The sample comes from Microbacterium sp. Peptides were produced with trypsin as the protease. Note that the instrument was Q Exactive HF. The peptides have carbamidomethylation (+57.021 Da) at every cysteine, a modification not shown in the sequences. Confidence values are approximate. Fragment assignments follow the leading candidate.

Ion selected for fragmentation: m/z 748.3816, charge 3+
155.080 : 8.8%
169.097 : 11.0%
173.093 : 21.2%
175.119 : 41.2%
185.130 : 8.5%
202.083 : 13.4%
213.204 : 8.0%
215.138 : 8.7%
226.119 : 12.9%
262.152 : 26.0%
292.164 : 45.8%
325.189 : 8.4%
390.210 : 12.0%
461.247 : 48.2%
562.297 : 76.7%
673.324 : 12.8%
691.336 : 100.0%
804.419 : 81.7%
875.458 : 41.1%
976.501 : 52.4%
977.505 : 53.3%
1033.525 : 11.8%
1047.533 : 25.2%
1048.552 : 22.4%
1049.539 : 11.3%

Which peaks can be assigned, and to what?
y1 = 175.119 | y2 = 262.152 | y3 = 390.210 | y4 = 461.247 | y5 = 562.297 | y6 = 691.336 | y7 = 804.419 | y8 = 875.458 | y9 = 976.501 | y10 = 1047.533 | b2 = 292.164 | b10 = 1033.525 | y6-H2O = 673.324 | int AT-H2O = 155.080 | int PA = 169.097 | int AT = 173.093 | int AL = 185.130 | int SN = 202.083 | int TL = 215.138 | int PAG = 226.119 | y9 iso1 = 977.505

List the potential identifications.
YKPAGTTLSNYATALETAQSR 99%

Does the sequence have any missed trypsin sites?
Zero missed sites.

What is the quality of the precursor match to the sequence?
theoretical_mz=748.3816; error=0.0 ppm.